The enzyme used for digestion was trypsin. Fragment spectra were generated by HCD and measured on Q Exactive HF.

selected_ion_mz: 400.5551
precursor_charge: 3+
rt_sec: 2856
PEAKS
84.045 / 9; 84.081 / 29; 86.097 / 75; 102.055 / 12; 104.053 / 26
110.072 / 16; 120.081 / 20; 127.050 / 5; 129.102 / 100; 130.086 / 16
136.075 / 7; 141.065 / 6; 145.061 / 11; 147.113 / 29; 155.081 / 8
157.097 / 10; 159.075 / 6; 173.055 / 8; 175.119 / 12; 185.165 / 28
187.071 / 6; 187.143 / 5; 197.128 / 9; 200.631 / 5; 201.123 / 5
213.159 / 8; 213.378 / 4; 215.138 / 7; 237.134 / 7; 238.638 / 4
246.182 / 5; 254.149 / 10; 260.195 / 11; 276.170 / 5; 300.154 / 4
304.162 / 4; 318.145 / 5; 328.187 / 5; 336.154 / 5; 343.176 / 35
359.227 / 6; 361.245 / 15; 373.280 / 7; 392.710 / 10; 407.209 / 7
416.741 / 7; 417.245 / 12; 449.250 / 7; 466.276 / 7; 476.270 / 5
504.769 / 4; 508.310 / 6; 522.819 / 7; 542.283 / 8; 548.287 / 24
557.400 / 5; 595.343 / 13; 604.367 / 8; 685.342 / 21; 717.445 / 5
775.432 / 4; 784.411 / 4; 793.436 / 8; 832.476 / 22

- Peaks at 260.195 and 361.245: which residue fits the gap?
  Between the peaks lies a gap of 101.050, matching threonine (T), for which the residue mass is 101.048.

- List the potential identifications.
  MKFPTSFTLK
Conf.: confident

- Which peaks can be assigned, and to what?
  147.113: y1
260.195: y2
361.245: y3
508.310: y4
595.343: y5
793.436: y7
407.209: b3
129.102: y1-H2O
130.086: y1-NH3
775.432: y7-H2O
318.145: internal TSF-H2O
336.154: internal TSF
84.081: Imm-K-NH3
86.097: Imm-L/I
104.053: Imm-M
120.081: Imm-F
Probable co-eluting peptide: DGELVHMIER (3+, m/z 400.20): b2 173.055, y1 175.119, y2 304.162, y3 417.245, y4 548.287, y5 685.342, y6 784.411